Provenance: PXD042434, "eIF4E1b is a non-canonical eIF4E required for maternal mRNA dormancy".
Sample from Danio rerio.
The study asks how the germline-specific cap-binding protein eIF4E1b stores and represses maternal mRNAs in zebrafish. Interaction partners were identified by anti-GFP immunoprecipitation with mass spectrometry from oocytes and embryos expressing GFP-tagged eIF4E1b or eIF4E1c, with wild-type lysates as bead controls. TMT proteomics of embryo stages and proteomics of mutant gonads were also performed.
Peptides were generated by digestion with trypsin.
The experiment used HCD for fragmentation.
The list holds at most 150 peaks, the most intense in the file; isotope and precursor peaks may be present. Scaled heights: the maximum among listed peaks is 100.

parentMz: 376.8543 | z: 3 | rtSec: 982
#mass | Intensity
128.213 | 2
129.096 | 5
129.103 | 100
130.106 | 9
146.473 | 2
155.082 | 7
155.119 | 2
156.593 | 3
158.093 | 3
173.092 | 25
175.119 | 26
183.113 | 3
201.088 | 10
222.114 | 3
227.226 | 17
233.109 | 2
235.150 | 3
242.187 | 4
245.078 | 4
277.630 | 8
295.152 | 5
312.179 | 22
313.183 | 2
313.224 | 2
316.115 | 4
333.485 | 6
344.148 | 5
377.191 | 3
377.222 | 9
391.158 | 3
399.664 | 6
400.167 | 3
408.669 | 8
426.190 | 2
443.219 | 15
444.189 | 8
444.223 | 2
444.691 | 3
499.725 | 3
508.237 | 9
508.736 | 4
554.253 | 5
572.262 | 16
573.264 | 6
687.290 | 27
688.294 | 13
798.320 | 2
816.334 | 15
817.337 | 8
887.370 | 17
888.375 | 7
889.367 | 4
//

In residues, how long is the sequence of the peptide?
9 residues in total.

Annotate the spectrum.
y2^2+ 156.593
y1-NH3 158.093
internal-AE-CO 173.092
y1 175.119
internal-AE 201.088
y3^2+ 222.114
b2 242.187
internal-ED 245.078
y4-H2O^2+ 277.630
y2-NH3 295.152
y2 312.179
y2 13C 313.183
b3 313.224
internal-AED 316.115
y5^2+ 344.148
y6-H2O^2+ 399.664
y6-H2O^2+ 13C 400.167
y6^2+ 408.669
y3-NH3 426.190
y3 443.219
y7^2+ 444.189
y3 13C 444.223
y7^2+ 13C 444.691
y8-NH3^2+ 499.725
y8^2+ 508.237
y8^2+ 13C 508.736
y4-H2O 554.253
y4 572.262
y4 13C 573.264
y5 687.290
y5 13C 688.294
y6-H2O 798.320
y6 816.334
y6 13C 817.337
y7 887.370
y7 13C 888.375

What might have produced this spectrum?
LKAEDEMHR, confident, 99%

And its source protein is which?
Golgi membrane protein 1 (golm1, F1QI79), residues 69 to 77.

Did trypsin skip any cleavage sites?
1, namely after K2.

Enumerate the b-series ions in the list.
b2 and b3.